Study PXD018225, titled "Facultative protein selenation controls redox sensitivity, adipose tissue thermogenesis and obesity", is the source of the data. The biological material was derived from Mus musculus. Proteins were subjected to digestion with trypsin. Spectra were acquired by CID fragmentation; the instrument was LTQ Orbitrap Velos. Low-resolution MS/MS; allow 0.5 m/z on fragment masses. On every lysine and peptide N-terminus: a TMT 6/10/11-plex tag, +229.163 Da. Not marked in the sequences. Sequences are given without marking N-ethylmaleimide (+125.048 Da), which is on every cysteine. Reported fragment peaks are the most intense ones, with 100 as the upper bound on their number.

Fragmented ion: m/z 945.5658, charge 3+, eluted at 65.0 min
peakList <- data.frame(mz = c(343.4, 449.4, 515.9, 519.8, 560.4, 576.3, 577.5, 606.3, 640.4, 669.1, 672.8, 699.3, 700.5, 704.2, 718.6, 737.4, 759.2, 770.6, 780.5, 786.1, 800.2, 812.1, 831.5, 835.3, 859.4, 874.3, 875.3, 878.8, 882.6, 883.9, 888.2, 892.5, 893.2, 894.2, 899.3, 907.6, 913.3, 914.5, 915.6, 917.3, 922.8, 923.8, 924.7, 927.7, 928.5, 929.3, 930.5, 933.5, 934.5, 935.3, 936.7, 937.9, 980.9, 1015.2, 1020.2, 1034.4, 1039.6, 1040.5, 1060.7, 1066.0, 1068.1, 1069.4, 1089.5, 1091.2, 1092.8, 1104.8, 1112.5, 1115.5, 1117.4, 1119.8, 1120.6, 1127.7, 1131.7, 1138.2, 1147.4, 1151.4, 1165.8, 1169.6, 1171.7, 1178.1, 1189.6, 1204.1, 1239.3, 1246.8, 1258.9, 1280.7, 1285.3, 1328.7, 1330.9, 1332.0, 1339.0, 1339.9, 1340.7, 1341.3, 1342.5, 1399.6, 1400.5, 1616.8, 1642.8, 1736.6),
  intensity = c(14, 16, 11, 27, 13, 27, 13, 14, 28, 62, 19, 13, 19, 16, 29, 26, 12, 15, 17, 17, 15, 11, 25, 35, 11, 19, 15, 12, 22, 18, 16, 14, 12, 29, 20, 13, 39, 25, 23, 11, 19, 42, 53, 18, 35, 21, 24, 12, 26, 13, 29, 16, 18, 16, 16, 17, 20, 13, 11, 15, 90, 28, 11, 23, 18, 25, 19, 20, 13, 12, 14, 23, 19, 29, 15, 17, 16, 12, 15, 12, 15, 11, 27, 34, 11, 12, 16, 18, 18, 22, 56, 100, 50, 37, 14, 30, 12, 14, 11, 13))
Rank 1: LKPQLLQGVYAMGFNRPSK
Match probability: 99%
Lower-ranked matches: -
Modifications: only the fixed ones; Monoisotopic mass: 2833.6609 Da; Precursor mass error: +5.2 ppm; Bonds covered: 9 of 18; Residues the ladder does not order: P3-L5, L6-Q7, M12-R16, P17-K19
Peak labels: b1 (343.4); y3 (560.4); b7 2+ (640.4); b8 2+ (669.1); b2 or y10 2+ (700.5); b9 2+ (718.6); b3-NH3 (780.5); b10 2+ (800.2); b11 2+ (835.3); y14 2+ (899.3); b4-H2O (907.6); y17 2+ (1068.1); b16 2+ (1138.2); y8 (1165.8); y18 2+ (1246.8); y10 (1399.6); y10 isotope (1400.5)